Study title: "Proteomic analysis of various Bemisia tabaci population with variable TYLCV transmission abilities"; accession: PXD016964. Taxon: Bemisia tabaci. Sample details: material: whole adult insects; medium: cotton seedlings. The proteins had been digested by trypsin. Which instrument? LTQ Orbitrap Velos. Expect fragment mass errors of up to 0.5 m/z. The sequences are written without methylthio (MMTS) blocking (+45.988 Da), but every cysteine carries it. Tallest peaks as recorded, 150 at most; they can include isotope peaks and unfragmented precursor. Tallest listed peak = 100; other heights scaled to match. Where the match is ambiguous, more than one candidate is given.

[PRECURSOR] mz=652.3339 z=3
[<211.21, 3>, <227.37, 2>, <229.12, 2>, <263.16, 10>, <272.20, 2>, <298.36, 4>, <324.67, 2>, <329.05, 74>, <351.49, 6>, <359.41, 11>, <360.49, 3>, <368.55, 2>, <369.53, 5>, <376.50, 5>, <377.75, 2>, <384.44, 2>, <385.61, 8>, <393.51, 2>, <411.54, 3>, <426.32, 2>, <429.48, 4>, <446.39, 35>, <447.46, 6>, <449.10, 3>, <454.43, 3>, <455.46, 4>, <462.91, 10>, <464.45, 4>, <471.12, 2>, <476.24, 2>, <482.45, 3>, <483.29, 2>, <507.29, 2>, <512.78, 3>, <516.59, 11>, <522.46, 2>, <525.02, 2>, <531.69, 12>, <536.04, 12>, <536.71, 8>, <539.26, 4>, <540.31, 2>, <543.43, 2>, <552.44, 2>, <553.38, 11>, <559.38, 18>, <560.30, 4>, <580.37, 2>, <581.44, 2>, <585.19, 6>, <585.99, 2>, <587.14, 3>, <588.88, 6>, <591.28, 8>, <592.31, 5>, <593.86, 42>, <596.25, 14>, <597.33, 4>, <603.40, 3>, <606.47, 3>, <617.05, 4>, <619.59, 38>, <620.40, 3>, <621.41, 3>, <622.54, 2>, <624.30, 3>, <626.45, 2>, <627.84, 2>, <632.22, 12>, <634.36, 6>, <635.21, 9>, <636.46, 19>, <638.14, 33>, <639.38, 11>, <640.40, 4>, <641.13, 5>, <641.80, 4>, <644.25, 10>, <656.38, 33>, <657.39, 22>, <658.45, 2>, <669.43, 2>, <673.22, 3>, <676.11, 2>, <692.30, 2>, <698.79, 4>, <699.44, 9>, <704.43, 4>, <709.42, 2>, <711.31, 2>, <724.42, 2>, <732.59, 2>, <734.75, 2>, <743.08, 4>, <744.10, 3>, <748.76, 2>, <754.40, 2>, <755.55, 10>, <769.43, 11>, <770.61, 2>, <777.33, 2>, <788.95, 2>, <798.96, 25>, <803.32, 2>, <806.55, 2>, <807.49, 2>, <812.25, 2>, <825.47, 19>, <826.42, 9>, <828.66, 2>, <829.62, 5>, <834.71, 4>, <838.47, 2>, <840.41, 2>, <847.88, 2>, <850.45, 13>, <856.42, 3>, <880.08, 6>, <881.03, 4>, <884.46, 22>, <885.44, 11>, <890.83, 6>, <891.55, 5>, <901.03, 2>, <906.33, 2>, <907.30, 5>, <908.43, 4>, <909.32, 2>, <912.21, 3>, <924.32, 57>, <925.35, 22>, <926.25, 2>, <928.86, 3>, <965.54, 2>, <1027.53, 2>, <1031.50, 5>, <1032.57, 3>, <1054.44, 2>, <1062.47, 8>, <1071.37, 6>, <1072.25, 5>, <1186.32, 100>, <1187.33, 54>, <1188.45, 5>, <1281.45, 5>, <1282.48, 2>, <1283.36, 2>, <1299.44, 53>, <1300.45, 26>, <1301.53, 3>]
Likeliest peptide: SPTFYDNVFDIPISALR (confidence 99%)
Modifications: none
Elemental formula: C91H135N21O27
Share of listed intensity explained: 57%
Backbone bonds with an ion: 8 of 16
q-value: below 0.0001
Protein: Glycine-rich protein (BEMITA_LOCUS3271, A0A9P0A0T1)
Position in protein: 195-211
Observed mass: 1953.980 Da
Residues whose order the peaks leave open: S1-Y5, D6-V8, A15-R17
Peak labels:
y3 359.41
y4 446.39
y5 559.38
y6 656.38
y6^2 329.05
y7 769.43
y8 884.46
y9 1031.50
y9^2 516.59
b5 596.25
b8 924.32
b8^2 462.91
b9 1071.37
b9^2 536.04
b10 1186.32
b10^2 593.86
b11 1299.44
b13^2 755.55
b14^2 798.96
b7 or b15-H2O^2 825.47
y3 13C 360.49
y4 13C 447.46
y5 13C 560.30
b5 13C 597.33
y7 13C 770.61
y8 13C 885.44
b8 13C 925.35
y9 13C 1032.57
b9 13C 1072.25
b10 13C 1187.33
b11 13C 1300.45